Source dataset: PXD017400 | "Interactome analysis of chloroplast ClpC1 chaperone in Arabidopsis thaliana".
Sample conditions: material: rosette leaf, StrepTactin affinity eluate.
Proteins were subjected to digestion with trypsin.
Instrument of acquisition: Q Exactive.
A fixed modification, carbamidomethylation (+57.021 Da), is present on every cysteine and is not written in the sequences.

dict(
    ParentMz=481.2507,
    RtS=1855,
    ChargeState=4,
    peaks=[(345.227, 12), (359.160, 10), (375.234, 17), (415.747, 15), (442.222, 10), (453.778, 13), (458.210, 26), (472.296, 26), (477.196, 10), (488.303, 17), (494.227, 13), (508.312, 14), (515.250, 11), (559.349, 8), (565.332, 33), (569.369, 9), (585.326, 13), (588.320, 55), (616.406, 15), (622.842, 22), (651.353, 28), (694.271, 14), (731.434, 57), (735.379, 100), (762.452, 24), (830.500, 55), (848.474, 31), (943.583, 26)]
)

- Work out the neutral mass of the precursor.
  The calculation (m/z − 1.00728) × 4 returns 1920.974 Da.

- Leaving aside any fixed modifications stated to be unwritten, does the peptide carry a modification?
  No, there is none to report.

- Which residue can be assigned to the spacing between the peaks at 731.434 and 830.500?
  Observed difference: 99.066. Matching residue: valine (V). Residue mass: 99.068.

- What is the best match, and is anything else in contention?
  - VKDDYGDGELVDKILDK, probability 0.99

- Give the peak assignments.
    731.434 y6
  830.500 y7
  565.332 y10 2+
  651.353 y12 2+
  943.583 y8
  472.296 y8 2+
  622.842 y11 2+
  488.303 y4
  616.406 y5
  359.160 internal KDD

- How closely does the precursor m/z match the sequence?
  Error +2.9 ppm vs. calculated m/z 481.2493.

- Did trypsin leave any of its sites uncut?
  n = 2; after K2 and K13.

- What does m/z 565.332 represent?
  The ion y10 2+ gives the peak at m/z 565.332; it corresponds to the last 10 residues (GELVDKILDK), charge 2+.